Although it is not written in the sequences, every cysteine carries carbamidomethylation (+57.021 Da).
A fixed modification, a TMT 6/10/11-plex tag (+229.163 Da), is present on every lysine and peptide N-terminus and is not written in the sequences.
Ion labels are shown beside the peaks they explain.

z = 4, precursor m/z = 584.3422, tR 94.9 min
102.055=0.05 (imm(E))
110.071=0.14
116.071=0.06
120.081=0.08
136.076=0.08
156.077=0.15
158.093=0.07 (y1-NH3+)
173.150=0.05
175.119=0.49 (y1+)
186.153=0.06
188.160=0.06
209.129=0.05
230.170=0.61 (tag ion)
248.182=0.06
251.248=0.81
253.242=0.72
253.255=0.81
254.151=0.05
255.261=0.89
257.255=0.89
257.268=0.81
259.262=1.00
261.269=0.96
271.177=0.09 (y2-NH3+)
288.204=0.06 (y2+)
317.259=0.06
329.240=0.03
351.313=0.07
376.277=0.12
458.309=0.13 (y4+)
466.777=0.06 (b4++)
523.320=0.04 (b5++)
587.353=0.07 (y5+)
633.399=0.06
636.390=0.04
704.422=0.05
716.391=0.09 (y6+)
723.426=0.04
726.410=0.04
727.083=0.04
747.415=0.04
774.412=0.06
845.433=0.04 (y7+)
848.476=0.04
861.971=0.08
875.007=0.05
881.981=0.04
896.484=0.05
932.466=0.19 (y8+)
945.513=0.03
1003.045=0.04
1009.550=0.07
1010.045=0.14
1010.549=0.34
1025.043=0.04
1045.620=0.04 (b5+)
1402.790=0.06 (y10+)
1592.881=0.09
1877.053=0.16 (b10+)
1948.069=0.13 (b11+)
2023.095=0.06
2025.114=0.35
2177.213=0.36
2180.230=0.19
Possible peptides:
  SKEEIKSEEEAVIR	90%
PTMs: only the fixed ones | Calculated mass: 2333.3411 Da | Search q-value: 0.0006 | Source protein: DnaJ homolog subfamily C member 25 (MGAL_10B044950, A0A8B6G0B2) | Measured neutral mass: 2333.340 Da | Order taken from the database: S1-E4

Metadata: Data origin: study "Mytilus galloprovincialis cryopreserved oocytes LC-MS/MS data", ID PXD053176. The biological source of the sample is Mytilus galloprovincialis. Conditions of this sample: material: oocytes; multiplexed conditions: seawater control, DMSO 1.5 M, ethylene glycol 1.5 M, each cryoprotectant with flash freezing or monitored slow freezing; fraction: 4. The protease here was trypsin. For these measurements the instrument was LTQ Orbitrap Elite.